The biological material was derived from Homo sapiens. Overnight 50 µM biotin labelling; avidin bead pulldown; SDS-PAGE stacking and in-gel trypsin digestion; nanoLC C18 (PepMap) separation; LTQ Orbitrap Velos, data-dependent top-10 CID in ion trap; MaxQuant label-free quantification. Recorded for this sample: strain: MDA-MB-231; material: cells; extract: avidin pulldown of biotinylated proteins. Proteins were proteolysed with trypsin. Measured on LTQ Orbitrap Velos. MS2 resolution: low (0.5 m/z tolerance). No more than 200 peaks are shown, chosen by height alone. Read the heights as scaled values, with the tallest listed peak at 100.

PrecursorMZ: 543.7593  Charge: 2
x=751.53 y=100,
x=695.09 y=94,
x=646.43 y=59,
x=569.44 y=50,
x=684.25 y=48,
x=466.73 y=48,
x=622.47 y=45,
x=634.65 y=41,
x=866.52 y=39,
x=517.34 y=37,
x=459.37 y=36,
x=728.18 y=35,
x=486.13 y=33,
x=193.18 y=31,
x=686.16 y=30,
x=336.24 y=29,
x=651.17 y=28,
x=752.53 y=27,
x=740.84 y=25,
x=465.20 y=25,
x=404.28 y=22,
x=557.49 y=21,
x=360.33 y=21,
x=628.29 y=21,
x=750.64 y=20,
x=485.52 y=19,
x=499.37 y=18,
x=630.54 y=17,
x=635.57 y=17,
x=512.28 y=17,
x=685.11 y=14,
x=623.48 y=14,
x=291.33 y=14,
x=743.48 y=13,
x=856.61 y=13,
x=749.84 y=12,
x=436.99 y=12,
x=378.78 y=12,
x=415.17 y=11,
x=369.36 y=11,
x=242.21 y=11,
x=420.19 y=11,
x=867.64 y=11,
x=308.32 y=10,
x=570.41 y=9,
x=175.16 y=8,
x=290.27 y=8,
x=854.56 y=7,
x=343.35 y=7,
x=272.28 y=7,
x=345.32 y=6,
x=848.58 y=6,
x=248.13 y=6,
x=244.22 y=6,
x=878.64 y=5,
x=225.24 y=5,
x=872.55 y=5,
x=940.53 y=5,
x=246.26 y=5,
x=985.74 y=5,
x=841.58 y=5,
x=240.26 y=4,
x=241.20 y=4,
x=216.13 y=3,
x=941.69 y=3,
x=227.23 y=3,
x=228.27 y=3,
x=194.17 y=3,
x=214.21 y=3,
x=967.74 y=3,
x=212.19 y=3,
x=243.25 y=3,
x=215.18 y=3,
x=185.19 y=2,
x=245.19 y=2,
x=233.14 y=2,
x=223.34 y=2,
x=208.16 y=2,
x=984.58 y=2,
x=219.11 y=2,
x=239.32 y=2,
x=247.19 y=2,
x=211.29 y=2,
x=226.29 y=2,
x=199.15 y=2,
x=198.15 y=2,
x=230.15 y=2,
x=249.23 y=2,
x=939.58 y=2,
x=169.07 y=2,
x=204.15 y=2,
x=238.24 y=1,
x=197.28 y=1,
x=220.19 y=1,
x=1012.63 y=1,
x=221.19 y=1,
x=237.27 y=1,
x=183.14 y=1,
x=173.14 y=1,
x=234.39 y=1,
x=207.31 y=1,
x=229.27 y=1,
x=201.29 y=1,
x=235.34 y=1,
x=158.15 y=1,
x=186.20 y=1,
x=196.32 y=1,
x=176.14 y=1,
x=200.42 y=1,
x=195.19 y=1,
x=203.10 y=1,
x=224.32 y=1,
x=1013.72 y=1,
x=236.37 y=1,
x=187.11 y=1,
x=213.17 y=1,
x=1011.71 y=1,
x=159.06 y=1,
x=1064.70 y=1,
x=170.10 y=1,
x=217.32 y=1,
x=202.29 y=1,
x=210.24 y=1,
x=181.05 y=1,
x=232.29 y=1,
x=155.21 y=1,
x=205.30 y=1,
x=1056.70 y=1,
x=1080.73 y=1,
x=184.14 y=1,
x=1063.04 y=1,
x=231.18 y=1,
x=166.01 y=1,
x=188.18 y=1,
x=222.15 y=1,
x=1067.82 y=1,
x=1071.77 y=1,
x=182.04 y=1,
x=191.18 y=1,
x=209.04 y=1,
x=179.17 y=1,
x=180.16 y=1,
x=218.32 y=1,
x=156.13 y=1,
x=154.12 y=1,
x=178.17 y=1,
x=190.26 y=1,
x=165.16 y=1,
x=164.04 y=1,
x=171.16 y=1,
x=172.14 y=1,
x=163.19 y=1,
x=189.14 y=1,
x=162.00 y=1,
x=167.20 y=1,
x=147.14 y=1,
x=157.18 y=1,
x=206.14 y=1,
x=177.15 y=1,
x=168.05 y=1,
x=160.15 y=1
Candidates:
1) (+57.02)-YDEYVNVK [90%]
Modifications: carbamidomethylation on the N-terminus; Molecular formula: C49H71N11O17; Calculated monoisotopic mass: 1085.5029 Da; Intensity explained: 30%; Bond coverage: 7 of 7; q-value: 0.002; Protein: Programmed cell death 6-interacting protein (PDCD6IP, Q8WUM4); Residues: 291-298; Order not fixed by the main ion series: none
Ions assigned: 246.26 (y2), 360.33 (y3), 459.37 (y4), 622.47 (y5), 751.53 (y6), 866.52 (y7), 336.24 (b2), 465.20 (b3), 628.29 (b4), 940.53 (b7), 343.35 (y3-NH3), 848.58 (y7-H2O), 193.18 (a1), 308.32 (a2), 623.48 (y5 iso1), 752.53 (y6 iso1), 867.64 (y7 iso1), 941.69 (b7 iso1)